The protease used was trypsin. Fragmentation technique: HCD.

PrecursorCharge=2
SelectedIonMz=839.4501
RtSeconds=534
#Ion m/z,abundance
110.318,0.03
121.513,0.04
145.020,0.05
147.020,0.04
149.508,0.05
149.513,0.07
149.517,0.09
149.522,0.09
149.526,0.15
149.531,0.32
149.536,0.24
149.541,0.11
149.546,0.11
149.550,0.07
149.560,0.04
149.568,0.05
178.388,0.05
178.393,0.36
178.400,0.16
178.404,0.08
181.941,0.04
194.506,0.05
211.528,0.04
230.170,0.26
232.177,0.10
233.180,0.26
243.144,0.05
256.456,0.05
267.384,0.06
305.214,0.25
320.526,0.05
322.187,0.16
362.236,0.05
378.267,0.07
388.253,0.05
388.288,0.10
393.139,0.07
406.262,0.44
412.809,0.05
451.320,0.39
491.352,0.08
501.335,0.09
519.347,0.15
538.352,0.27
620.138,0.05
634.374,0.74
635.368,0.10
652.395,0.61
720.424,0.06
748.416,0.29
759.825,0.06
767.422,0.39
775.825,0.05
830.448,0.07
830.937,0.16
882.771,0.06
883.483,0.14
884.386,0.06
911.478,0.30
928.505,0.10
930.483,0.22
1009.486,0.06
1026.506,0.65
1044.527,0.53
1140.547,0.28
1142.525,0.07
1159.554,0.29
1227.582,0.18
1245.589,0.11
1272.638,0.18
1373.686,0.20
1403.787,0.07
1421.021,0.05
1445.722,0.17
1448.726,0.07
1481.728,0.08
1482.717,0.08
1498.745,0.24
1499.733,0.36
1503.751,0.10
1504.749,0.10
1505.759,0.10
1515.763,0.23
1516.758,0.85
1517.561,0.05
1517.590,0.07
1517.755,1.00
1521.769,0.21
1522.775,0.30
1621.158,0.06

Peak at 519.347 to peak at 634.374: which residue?
The peaks are 115.027 apart, matching aspartate (D) with residue mass 115.027.

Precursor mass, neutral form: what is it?
With 1.00728 as the proton mass, (m/z − 1.00728) × 2 = 1676.886 Da.

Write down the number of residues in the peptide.
It has 9 residues.

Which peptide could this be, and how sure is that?
[+304.2071]-TIDNYDNSK[+304.2071] (99%)

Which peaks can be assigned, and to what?
y1 +K[+304.2071] 451.320 | y2 +S 538.352 | y3 +N 652.395 | y4 +D 767.422 | y5 +Y 930.483 | y6 +N 1044.527 | y7 +D 1159.554 | y8 +I 1272.638 | b1 +[+304.2071]-T 406.262 | b2 +I 519.347 | b3 +D 634.374 | b4 +N 748.416 | b5 +Y 911.478 | b6 +D 1026.506 | b7 +N 1140.547 | b8 +S 1227.582 | y3-NH3 635.368 | y7-NH3 1142.525 | b2-H2O 501.335 | b6-NH3 1009.486 | a1 378.267 | a2 491.352 | a4 720.424 | a5 883.483 | p-H2O^2 830.448 | p-NH3^2 830.937 | internal DNY 393.139 | cleaved tag 305.214

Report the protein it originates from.
GTP cyclohydrolase-2 (RIB1, P38066), residues 2 to 10.